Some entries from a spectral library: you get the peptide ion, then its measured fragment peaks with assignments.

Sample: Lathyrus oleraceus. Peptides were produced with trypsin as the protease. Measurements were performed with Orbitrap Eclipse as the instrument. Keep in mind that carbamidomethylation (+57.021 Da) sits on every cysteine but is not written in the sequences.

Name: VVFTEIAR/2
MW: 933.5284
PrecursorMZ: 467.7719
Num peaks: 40
84.044 13 Imm-E-18
84.081 22
86.096 56 Imm-L/I
102.055 5 Imm-E
120.081 55 Imm-F
129.102 24
130.086 12
136.076 42
147.113 14
152.071 9
171.149 60 a2
173.129 6
175.119 16 y1
197.129 10
199.144 16 b2
201.124 6
204.135 5
207.113 5
215.139 9
221.129 5 FT-28 internal
233.165 7
237.124 19
246.156 8 y2
249.124 4 FT internal
249.161 4
301.189 9
359.240 8 y3
378.165 4 FTE internal
398.241 11
419.241 6
449.829 4
488.284 14 y4
571.337 4
589.332 31 y5
605.341 6
606.344 10
670.340 7
718.389 7 y6-18
736.400 100 y6
835.466 9 y7
Probability: 99%

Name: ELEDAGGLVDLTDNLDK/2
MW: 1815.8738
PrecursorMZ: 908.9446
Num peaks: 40
129.102 18 y1-18
136.075 17
142.122 13
187.144 22
197.128 34
215.139 63 a2
225.124 16 b2-18
233.129 13
243.134 17 b2
296.164 13
371.193 26
469.193 23 b4-18
489.270 21 y4
604.295 15 y5
654.274 15 b7-18
705.345 42 y6
744.384 13
818.434 29 y7
933.453 76 y8
947.480 27
980.550 19
981.536 29
1032.526 78 y9
1060.559 14
1067.583 39
1068.586 46
1131.591 20
1145.603 16 y10
1168.639 26
1169.633 49
1184.555 19
1185.583 16
1202.627 33 y11
1259.650 100 y12
1330.686 31 y13
1333.667 53
1429.740 15
1430.740 17
1445.700 24 y14
1446.743 18
Probability: 99%

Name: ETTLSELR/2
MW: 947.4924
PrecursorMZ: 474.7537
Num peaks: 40
84.044 9 Imm-E-18
84.081 5
86.096 31 Imm-L/I
102.055 4 a1
120.081 3
129.102 6
130.086 3
136.076 10
140.071 13
158.081 4
158.093 2 y1-17
167.081 3
169.134 3
175.119 15 y1
185.092 15
187.144 16 TL-28 internal
195.077 8
203.103 7 a2
213.087 7 b2-18
215.139 3 TL internal
231.098 3 b2
265.995 4
268.130 5
271.176 5 y2-17
278.114 4
288.203 35 y2
296.125 7
314.135 7 b3-18
350.703 5 y6-18(2+)
363.203 7
392.222 7
399.229 3
417.246 12 y3
486.266 3 y4-18
504.278 100 y4
544.293 2
599.354 2 y5-18
617.362 35 y5
718.410 40 y6
819.456 4 y7
Probability: 99%